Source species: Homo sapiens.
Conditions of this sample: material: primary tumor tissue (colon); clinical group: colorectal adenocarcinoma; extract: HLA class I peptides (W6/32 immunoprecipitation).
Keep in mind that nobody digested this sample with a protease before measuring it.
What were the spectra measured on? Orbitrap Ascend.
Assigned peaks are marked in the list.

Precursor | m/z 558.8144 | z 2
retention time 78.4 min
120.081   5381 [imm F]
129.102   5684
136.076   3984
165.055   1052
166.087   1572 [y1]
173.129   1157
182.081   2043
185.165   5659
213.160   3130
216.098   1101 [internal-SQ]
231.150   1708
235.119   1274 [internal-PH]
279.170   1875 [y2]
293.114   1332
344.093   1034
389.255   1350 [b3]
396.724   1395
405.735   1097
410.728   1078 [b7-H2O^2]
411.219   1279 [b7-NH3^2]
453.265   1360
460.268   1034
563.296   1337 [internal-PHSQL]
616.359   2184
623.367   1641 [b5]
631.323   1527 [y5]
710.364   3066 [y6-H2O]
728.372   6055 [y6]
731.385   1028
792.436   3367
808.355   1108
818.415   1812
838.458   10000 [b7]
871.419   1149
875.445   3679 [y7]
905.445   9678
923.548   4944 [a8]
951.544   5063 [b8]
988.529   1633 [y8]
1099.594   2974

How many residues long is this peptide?
Length: 9 residues.

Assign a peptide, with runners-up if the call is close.
KLFPHSQLF [99%]

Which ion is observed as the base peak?
Peak m/z 838.458 -> b7: the first 7 residues (KLFPHSQ), charge 1+.